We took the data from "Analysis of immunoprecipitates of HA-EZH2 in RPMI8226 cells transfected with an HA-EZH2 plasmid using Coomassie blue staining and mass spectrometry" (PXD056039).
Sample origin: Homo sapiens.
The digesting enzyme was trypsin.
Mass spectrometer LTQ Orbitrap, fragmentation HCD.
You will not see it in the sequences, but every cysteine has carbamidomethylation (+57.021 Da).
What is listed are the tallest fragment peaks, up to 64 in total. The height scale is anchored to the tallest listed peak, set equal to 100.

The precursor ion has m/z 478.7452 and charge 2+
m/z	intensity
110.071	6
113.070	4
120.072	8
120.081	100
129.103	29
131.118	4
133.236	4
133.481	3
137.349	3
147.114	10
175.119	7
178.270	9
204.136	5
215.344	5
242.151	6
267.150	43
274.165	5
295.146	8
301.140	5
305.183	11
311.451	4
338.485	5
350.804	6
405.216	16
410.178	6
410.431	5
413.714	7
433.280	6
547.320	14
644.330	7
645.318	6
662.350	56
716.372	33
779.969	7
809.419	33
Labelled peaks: 120.08 [imm(F)], 129.10 [y1-H2O], 147.11 [y1], 204.14 [y2], 267.15 [a2], 274.17 [y5++], 295.15 [b2], 305.18 [y3], 405.22 [y7++], 410.18 [b3], 433.28 [y4], 547.32 [y5], 645.32 [y6-NH3], 662.35 [y6], 809.42 [y7]
Plausible peptides:
1. FFDNKTGK, 0.99
Precursor error: -0.5 ppm | Intensity explained: 72% | Bond coverage: 7 of 7 | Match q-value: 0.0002 | Protein: Striatin-3 (STRN3, Q13033) | Position in protein: 707-714 | Protein's organism: Homo sapiens | Neutral mass: 955.476 Da